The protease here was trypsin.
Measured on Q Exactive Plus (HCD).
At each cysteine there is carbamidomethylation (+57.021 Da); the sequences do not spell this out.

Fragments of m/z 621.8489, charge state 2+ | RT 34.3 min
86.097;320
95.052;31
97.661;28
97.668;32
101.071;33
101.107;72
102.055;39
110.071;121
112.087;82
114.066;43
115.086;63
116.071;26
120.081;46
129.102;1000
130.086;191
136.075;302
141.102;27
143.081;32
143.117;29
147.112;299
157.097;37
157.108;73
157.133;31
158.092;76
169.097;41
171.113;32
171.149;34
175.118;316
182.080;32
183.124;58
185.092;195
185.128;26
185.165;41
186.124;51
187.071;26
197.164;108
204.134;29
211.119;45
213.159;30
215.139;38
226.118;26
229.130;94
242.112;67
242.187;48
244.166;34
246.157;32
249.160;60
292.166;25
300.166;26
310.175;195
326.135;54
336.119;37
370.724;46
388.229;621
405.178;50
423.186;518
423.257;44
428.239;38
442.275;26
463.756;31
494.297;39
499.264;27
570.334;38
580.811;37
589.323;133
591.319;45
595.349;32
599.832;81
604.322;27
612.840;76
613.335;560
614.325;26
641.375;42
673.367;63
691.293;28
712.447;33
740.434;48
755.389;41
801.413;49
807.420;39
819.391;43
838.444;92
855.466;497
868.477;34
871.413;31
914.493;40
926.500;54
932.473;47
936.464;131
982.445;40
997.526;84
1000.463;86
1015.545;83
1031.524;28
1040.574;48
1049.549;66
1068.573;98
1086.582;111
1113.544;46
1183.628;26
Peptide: RATLQAVDAAAR (99%)
Mods: none
Elemental formula: C51H91N19O17
Precursor mass error: -0.6 ppm
Explained intensity: 41%
Measured neutral mass: 1241.683 Da
Residues whose order the peaks leave open: none
Identified fragments: 175.118: y1 | 246.157: y2 | 388.229: y4 | 673.367: y7 | 801.413: y8 | 914.493: y9 | 1015.545: y10 | 1086.582: y11 | 442.275: b4 | 570.334: b5 | 641.375: b6 | 740.434: b7 | 370.724: b7^2 | 855.466: b8 | 428.239: b8^2 | 926.500: b9 | 463.756: b9^2 | 997.526: b10 | 1068.573: b11 | 157.108: y1-H2O | 158.092: y1-NH3 | 229.130: y2-NH3 | 300.166: y3-NH3 | 211.119: b2-NH3 | 838.444: b8-NH3 | 712.447: a7 | 1040.574: a11 | 612.840: prec-H2O^2 | 613.335: prec-NH3^2 | 86.097: imm(L/I) | 101.071: imm(Q) | 112.087: imm(R-NH3)